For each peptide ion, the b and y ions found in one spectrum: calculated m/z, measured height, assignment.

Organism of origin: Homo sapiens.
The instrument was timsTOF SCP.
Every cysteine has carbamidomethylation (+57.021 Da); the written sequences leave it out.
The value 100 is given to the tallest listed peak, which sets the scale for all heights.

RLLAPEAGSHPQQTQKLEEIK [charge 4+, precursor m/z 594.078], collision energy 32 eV
260.197 74 y2
270.192 63 b2
383.277 81 b3
389.239 54 y3
454.314 72 b4
518.282 74 y4
629.339 70 b12++
631.366 38 y5
671.372 79 y11++
680.409 41 b6
743.892 100 b14++
751.446 24 b7
759.461 65 y6
808.468 73 b8
871.968 48 b16++
895.500 60 b9
960.495 54 y17++
1032.558 35 b10

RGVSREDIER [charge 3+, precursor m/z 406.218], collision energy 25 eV
278.669 92 b5++
304.162 83 y2
400.230 64 b4
417.246 78 y3
502.262 100 y8++
532.273 57 y4
661.315 93 y5
685.374 76 b6

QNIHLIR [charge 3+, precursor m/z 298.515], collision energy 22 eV
269.677 65 y4++
288.203 54 y2
383.240 23 y6++
401.287 100 y3
493.252 21 b4
538.346 65 y4
651.430 27 y5
765.473 7 y6

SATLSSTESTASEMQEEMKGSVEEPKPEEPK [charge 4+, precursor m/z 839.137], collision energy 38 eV
244.166 59 y2
260.124 41 b3
364.203 62 y6++
373.208 93 y3
460.240 62 b5
599.304 71 y5
634.822 58 y11++
663.333 82 y12++
824.451 41 y7
921.943 100 y16++
965.442 70 b10
1051.493 64 y18++
1082.536 38 y9
1245.572 67 y22++
1265.544 69 b24++

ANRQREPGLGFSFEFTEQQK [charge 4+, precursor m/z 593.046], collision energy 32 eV
426.725 73 b7++
455.236 83 b8++
511.778 88 b9++
532.273 67 y4
540.289 100 b10++
613.823 91 b11++
633.320 70 y5
657.339 58 b12++
730.856 66 y12++
755.391 31 b6
780.389 44 y6
795.395 88 b14++
909.431 6 y7

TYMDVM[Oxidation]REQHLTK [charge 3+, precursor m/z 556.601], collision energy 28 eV
248.160 26 y2
265.118 100 b2
361.245 22 y3
457.199 53 b7++
498.303 30 y4
521.720 17 b8++
579.308 76 y9++
636.822 48 y10++
702.342 72 y11++
783.874 93 y12++
911.506 55 y7

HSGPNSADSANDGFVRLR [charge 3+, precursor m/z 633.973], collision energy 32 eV
225.098 36 b2
282.120 34 b3
374.235 42 y6++
493.215 33 b5
543.373 27 y4
567.804 26 y10++
580.247 42 b6
625.318 44 y11++
651.284 22 b7
660.836 22 y12++
747.462 24 y6
766.311 29 b8
809.900 28 y15++
838.411 100 y16++
863.401 42 b17++
881.927 27 y17++

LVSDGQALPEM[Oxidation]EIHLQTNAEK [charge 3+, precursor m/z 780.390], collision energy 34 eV
300.192 85 b3
415.219 69 b4
470.746 92 y8++
600.299 38 b6
671.336 78 b7
778.375 100 y13++
784.420 41 b8
834.917 72 y14++
870.435 88 y15++
934.465 57 y16++
962.975 41 y17++
1020.489 59 y18++
1064.005 54 y19++

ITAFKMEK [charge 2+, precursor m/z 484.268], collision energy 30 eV
276.155 57 y2
407.196 32 y3
433.245 44 b4
535.291 58 y4
682.359 36 y5
753.396 44 y6
821.423 56 b7
854.444 100 y7

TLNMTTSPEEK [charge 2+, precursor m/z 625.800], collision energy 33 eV
276.155 78 y2
329.182 84 b3
460.222 62 b4
502.251 85 y4
561.270 48 b5
589.283 47 y5
662.318 47 b6
690.330 39 y6
749.350 65 b7
791.378 100 y7
922.419 35 y8
1036.462 54 y9